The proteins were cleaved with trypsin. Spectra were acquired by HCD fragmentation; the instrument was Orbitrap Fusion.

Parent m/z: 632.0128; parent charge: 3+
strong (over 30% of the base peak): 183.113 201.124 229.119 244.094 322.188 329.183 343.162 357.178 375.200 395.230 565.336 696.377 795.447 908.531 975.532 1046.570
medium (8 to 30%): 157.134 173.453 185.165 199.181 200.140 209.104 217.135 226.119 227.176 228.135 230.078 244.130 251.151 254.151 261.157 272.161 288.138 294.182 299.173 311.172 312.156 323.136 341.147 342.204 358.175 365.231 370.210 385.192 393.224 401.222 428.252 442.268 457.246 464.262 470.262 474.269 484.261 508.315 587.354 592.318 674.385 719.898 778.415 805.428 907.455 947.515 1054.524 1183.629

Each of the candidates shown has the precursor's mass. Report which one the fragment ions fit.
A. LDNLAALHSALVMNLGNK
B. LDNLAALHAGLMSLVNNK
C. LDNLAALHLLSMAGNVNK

Candidate B: LDNLAALHAGLMSLVNNK. Series b and y, matched ions: 7 for A, 14 for B and 8 for C.

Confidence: 99%
Annotation: 201.124 = a2+; 343.162 = b3+; 229.119 = b2+; 329.183 = y6-NH3++; 375.200 = y3+; 322.188 = int(ALH); 1046.570 = y10+; 975.532 = y9+; 474.269 = y4+; 294.182 = y5++; 261.157 = y2+; 674.385 = y6+; 592.318 = y11++; 1183.629 = y11+; 358.175 = y3-NH3+; 393.224 = int(AALH); 805.428 = y7+; 299.173 = int(NLA); 244.130 = y2-NH3+; 587.354 = y5+; 719.898 = y14++; 370.210 = int(NLAA); 457.246 = y4-NH3+; 947.515 = precursor++